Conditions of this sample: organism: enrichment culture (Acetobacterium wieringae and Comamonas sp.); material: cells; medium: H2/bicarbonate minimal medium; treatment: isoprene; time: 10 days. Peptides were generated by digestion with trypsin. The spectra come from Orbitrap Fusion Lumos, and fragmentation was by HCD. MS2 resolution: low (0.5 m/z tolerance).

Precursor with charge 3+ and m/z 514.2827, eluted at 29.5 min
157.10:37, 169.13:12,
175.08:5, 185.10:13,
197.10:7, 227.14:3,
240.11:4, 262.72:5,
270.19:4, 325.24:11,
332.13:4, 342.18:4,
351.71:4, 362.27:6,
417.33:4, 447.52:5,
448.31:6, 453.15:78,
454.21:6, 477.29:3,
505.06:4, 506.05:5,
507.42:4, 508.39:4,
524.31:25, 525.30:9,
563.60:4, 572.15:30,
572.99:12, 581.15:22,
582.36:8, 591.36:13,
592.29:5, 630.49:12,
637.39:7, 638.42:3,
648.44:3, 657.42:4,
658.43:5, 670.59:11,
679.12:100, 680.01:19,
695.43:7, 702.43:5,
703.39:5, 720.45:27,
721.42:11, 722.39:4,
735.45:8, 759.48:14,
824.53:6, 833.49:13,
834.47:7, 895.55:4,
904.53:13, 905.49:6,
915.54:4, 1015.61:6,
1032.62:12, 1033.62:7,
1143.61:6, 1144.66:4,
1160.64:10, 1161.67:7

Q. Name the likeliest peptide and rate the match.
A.
#1 ALPVQQAIENDSKK	firm, 99%

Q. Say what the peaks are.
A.
157.10	a2
185.10	b2
362.27	y3
417.33	y7^2
453.15	y8^2 or y12^3
477.29	y4
591.36	y5
592.29	y5 iso1
630.49	y11^2
637.39	b6
638.42	b6 iso1
679.12	y12^2
702.43	y6-18
703.39	y6-17
720.45	y6
721.42	y6 iso1
735.45	y13^2
833.49	y7
834.47	y7 iso1
904.53	y8
905.49	y8 iso1
1032.62	y9
1033.62	y9 iso1
1143.61	y10-17
1144.66	y10-17 iso1
1160.64	y10

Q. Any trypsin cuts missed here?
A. 1, on the C-terminal side of K13.